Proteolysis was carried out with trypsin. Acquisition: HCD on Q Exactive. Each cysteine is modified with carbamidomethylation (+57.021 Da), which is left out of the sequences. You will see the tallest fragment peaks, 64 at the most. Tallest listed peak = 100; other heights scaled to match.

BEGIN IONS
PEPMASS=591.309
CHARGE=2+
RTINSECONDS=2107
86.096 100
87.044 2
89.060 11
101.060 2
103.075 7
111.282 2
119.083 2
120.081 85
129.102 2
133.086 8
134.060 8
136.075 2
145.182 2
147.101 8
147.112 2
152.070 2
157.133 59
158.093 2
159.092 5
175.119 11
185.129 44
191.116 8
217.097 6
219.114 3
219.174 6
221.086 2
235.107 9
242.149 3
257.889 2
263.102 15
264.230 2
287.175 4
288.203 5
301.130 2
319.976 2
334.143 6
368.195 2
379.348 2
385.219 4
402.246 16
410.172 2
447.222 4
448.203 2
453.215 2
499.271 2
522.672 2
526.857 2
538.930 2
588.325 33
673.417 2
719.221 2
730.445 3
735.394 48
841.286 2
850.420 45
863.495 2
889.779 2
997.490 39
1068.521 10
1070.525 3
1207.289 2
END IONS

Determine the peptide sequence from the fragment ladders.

Precursor m/z 591.309 at 2+ works out to 1180.603 Da neutral mass.

y ladder from the C-terminus, baseline water + proton = 19.018:
y1 175.119: +156.101 = R
y2 288.203: +113.084 = L/I
y3 402.246: +114.043 = N
y4 588.325: +186.079 = W
y5 735.394: +147.069 = F
y6 850.420: +115.026 = D
y7 997.490: +147.070 = F
y8 1068.521: +71.031 = A
From the last y ion up to MH+: 113.09 = L/I

b ions, from the N-terminus, starting at a proton (1.007):
b2 185.129: +184.122 = possibly A + L/I (order not shown)
b4 447.222: +262.093 = possibly D + F, or M + M (order not shown)

Match: LAFDFWNLR, calculated mass 1180.603 Da. The steps do not tell L from I, so the letters chosen there are not shown by the ladders.

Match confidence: 99%
Ions assigned: y1+ +R at 175.119 | y2+ +L at 288.203 | y3+ +N at 402.246 | y4+ +W at 588.325 | y5+ +F at 735.394 | y6+ +D at 850.420 | y7+ +F at 997.490 | y8+ +A at 1068.521 | b2+ +LA at 185.129 | b4+ +FD at 447.222 | y1-NH3+ at 158.093 | y3-NH3+ at 385.219 | a2+ at 157.133 | internal AF-CO at 191.116 | internal AF at 219.114 | internal FD-CO at 235.107 | internal FD at 263.102 | internal WN at 301.130 | internal FDF at 410.172 | imm L/I at 86.096 | imm F at 120.081 | imm W at 159.092